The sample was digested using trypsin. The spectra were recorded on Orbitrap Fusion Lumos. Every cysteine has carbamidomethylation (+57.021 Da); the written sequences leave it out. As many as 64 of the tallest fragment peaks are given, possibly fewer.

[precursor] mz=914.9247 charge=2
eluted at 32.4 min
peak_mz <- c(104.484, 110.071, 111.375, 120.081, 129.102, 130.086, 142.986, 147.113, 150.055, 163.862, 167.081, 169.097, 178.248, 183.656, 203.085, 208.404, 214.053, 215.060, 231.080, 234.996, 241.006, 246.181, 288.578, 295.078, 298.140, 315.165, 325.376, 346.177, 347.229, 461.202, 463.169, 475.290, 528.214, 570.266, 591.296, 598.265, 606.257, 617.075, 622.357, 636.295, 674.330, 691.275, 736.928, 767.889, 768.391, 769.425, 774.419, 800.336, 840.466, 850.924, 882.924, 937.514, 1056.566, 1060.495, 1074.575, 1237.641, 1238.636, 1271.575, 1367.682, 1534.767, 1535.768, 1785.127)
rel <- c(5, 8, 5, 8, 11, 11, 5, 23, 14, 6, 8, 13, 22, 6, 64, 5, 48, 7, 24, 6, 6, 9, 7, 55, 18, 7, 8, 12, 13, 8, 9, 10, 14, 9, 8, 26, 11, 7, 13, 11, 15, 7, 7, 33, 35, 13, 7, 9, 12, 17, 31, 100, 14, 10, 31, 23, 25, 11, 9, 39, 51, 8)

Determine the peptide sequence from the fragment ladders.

The precursor ion at m/z 914.9247 carries charge 2+, so its neutral mass is 1827.835 Da.

y series, read from the C-terminus, beginning at water plus a proton (19.018):
y1 147.113: +128.095 = K
y2 246.181: +99.068 = V
y3 347.229: +101.048 = T
y4 475.290: +128.061 = Q
y5 622.357: +147.067 = F
y6 769.425: +147.068 = F
y7 840.466: +71.041 = A
y8 937.514: +97.048 = P
y9 1074.575: +137.061 = H
y10 1237.641: +163.066 = Y
y? 1534.767: +297.126 = a gap (residues unknown)
End of the y ladder to MH+: 294.08 = maybe M(+15.99) + M(+15.99)

b ladder as read from the N-terminus, with a proton (1.007) as the base:
b2 295.078: +294.071 = maybe M(+15.99) + M(+15.99)
b4 463.169: +168.091 = a gap, perhaps A + P

Joining the ladders at b 463.169 and y 1237.641: 129.04 = E

Sequence with mass gaps: [gap 294.071][gap 168.091]EYHPAFFQTVK.

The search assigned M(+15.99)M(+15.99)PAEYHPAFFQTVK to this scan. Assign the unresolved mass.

294.071: M(+15.99)M(+15.99), 294.071 by calculation
168.091: PA, 168.090 by calculation
Peptide mass: 1827.832 Da (calculated).

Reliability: confident, 99%
Fragment ions:
147.113 y1 +K
246.181 y2 +V
347.229 y3 +T
475.290 y4 +Q
622.357 y5 +F
769.425 y6 +F
840.466 y7 +A
937.514 y8 +P
1074.575 y9 +H
1237.641 y10 +Y
1534.767 y13 +PAE
767.889 y13++
295.078 b2 +M(+15.99)M(+15.99)
463.169 b4 +PA
129.102 y1-H2O
130.086 y1-NH3
1056.566 y9-H2O
231.080 b2-CH4SO
528.214 b5-CH4SO
691.275 b6-CH4SO
882.924 parent-CH4SO++
298.140 int. PAE
461.202 int. PAEY
591.296 int. PAFFQ
598.265 int. PAEYH
110.071 imm H
120.081 imm F
768.391 y13++ 13C
1238.636 y10 13C
1535.768 y13 13C